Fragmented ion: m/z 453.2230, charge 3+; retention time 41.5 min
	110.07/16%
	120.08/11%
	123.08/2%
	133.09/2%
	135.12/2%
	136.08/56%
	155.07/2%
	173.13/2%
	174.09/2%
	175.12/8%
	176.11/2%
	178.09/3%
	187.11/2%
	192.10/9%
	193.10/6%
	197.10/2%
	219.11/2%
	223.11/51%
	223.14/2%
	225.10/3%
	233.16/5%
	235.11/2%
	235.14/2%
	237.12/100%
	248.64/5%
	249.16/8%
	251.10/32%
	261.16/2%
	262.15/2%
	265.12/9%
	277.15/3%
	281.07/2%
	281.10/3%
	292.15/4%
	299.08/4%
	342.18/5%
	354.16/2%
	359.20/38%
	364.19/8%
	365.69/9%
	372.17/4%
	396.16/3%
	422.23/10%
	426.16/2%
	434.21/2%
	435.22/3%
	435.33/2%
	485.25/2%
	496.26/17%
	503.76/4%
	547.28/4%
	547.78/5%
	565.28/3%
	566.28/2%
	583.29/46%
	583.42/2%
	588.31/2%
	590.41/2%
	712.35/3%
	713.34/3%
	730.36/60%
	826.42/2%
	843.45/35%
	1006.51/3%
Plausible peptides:
* TYSYLFSHPSR (0.99)
PTMs: none
Molecular formula: C63H88N16O18
Error: +0.7 ppm
Intensity explained: 89%
Backbone bonds with an ion: 9 of 10
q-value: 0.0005
Protein: Bile salt-activated lipase (Cel, Q64285)
Protein's organism: Mus musculus
Order not shown by the fragments: T1-Y2
Labelled peaks: 110.07 is Imm-H; 120.08 is Imm-F; 136.08 is Imm-Y; 175.12 is y1; 197.10 is SH-28 internal; 223.11 is YS-28 internal; 225.10 is SH internal; 233.16 is LF-28 internal; 237.12 is a2; 248.64 is y4^2+; 249.16 is YL-28 internal; 251.10 is YS internal; 261.16 is LF internal; 262.15 is y2; 265.12 is b2; 277.15 is YL internal; 292.15 is y5^2+; 342.18 is y3-17; 354.16 is FSH-18 internal; 359.20 is y3; 364.19 is SYL internal; 365.69 is y6^2+; 372.17 is FSH internal; 422.23 is y7^2+; 485.25 is LFSH internal; 496.26 is y4; 503.76 is y8^2+; 547.28 is y9^2+; 547.78 is y9^2+ iso1; 565.28 is y5-18; 583.29 is y5; 712.35 is y6-18; 730.36 is y6; 826.42 is y7-17; 843.45 is y7; 1006.51 is y8

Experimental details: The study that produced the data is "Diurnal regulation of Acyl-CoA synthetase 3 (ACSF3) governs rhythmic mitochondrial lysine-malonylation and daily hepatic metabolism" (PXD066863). Derived from Mus musculus. The study asks how the mitochondrial enzyme ACSF3 drives daily rhythms of protein lysine malonylation and hepatic metabolism. Livers from control shRNA and Acsf3 knockdown mice were collected around the clock, spiked with a common heavy SILAC liver reference, and malonylated peptides were enriched and quantified. The sample: material: liver; genotype: Acsf3 knockdown (sh-Acsf3); time: 21 hour; extract: anti-malonyl-lysine antibody enrichment; spike-in: heavy SILAC liver reference mix. enzyme=trypsin. Instrument: Orbitrap Exploris 480, HCD.